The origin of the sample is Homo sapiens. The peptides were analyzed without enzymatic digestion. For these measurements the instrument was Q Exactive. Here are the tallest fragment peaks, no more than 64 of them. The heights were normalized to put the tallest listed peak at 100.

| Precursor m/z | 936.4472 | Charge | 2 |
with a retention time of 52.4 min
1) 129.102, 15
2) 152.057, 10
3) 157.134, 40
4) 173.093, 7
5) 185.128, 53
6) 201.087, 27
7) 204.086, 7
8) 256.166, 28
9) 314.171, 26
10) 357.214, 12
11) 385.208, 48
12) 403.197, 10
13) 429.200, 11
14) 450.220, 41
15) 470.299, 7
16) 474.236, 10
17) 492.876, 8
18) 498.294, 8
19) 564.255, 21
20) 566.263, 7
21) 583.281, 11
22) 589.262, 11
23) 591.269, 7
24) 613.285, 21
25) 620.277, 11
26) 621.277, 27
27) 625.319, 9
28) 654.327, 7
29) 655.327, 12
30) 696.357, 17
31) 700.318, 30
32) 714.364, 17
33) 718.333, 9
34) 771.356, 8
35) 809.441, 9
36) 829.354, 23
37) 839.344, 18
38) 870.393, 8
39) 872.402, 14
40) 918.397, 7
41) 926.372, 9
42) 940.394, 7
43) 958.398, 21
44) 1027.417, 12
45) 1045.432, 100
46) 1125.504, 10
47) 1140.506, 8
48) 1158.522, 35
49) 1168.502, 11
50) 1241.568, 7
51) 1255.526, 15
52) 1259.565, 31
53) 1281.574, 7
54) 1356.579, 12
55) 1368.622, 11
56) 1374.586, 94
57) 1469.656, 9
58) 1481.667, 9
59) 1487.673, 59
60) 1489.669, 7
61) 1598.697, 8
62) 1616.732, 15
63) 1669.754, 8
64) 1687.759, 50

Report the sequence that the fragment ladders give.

A neutral mass of 1870.880 Da follows from the precursor at m/z 936.4472 with charge 2+.

y series, read from the C-terminus, starting from water plus a proton (19.018):
y 450.220: +431.202 = an open gap
y 613.285: +163.065 = Y
y 700.318: +87.033 = S
y 829.354: +129.036 = E
y 958.398: +129.044 = E
y 1045.432: +87.034 = S
y 1158.522: +113.090 = L/I
y 1259.565: +101.043 = T
y 1374.586: +115.021 = D
y 1487.673: +113.087 = L/I
y 1616.732: +129.059 = E
y 1687.759: +71.027 = A
Subtract the last y ion from the whole peptide (MH+): 184.13 = a gap consistent with A + L/I

b series, N-terminal residue first, counted from a proton (1.007):
b2 185.128: +184.121 = a gap consistent with A + L/I
b3 256.166: +71.038 = A
b4 385.208: +129.042 = E
b5 498.294: +113.086 = L/I
b7 714.364: +216.070 = a gap consistent with D + T, or E + S

Putting the steps together: {184.121}AELDTLSEESY{431.202}. This is not a full sequence. Leu and Ile weigh the same, so both are written L.

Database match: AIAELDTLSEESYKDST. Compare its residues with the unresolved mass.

184.121 Da is AI, whose residues add up to 184.121.
431.202 Da is KDST, whose residues add up to 431.202.
Its calculated mass is 1870.868 Da, and the precursor gives 1870.880.

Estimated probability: 99%
Peaks accounted for: 157.134 = a_2; 173.093 = internal-AE-28; 185.128 = b_2; 201.087 = internal-AE; 256.166 = b_3; 314.171 = internal-IAE; 357.214 = a_4; 385.208 = b_4; 429.200 = internal-AELD; 450.220 = y_4; 470.299 = a_5; 498.294 = b_5; 613.285 = y_5; 621.277 = y_11-18^2; 696.357 = b_7-18; 700.318 = y_6; 714.364 = b_7; 809.441 = b_8-18; 829.354 = y_7; 940.394 = y_8-18; 958.398 = y_8; 1027.417 = y_9-18; 1045.432 = y_9; 1140.506 = y_10-18; 1158.522 = y_10; 1259.565 = y_11; 1356.579 = y_12-18; 1374.586 = y_12; 1469.656 = y_13-18; 1487.673 = y_13; 1598.697 = y_14-18; 1616.732 = y_14; 1669.754 = y_15-18; 1687.759 = y_15